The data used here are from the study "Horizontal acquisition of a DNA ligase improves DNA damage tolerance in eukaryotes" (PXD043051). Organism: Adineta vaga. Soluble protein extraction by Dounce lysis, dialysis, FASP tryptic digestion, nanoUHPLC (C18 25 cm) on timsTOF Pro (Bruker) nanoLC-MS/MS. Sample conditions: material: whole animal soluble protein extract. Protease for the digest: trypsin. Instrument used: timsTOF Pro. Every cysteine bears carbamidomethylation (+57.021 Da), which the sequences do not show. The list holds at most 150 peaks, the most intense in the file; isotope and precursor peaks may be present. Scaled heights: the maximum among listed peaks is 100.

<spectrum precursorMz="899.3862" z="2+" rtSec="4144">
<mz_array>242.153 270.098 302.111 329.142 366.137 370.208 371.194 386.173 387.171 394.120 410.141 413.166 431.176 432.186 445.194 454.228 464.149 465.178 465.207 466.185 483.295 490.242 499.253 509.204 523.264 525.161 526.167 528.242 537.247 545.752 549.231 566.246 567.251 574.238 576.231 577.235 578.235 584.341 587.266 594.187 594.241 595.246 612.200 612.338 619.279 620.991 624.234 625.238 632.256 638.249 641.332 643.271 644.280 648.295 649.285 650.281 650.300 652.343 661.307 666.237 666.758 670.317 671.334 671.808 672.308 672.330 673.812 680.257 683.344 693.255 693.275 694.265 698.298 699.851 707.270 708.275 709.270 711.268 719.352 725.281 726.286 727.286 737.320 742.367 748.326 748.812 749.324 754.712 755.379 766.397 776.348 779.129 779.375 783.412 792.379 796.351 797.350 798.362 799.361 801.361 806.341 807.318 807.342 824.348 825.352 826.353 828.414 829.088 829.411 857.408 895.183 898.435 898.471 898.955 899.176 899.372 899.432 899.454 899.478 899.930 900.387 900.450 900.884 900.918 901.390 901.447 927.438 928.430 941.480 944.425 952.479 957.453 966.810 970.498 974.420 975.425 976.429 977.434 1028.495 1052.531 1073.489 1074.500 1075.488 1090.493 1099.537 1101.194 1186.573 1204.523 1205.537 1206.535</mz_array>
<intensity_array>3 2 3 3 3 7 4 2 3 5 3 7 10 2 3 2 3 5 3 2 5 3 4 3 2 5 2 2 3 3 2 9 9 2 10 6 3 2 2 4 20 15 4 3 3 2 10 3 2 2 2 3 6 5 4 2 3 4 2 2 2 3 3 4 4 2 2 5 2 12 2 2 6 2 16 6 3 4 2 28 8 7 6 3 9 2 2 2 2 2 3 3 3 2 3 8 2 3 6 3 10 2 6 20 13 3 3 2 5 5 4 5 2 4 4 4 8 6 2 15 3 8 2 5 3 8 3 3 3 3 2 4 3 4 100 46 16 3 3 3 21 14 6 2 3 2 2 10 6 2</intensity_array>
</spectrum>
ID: SIDDYMVPEEEWER
Conf.: 99%
Modifications: none
Chemical formula: C78H112N18O29S
Monoisotopic mass: 1796.7563 Da
Share of listed intensity explained: 52%
Termini: one end was not made by the enzyme
Order not shown by the fragments: S1-D4, P8-E9, W12-R14
Peak identities: b4-H2O at 413.166 | b4 at 431.176 | y3 at 490.242 | DYMV internal at 509.204 | DDYM internal at 525.161 | DDYM internal 13C at 526.167 | y8-H2O²⁺ at 528.242 | y8²⁺ at 537.247 | a5 at 566.246 | b5-H2O at 576.231 | b5-H2O 13C at 577.235 | b5-H2O 13C2 at 578.235 | b5 at 594.241 | b5 13C at 595.246 | y4 at 619.279 | b6-H2O at 707.270 | b6-H2O 13C at 708.275 | b6 at 725.281 | b6 13C at 726.286 | b6 13C2 at 727.286 | y5 at 748.326 | y5 13C at 749.324 | a7 at 796.351 | a7 13C at 797.350 | b7-H2O at 806.341 | b7-H2O 13C at 807.342 | b7 at 824.348 | b7 13C at 825.352 | b7 13C2 at 826.353 | y7 at 974.420 | y7 13C at 975.425 | y7 13C2 at 976.429 | y7 13C3 at 977.434 | y8 at 1073.489 | y8 13C at 1074.500 | y9 at 1204.523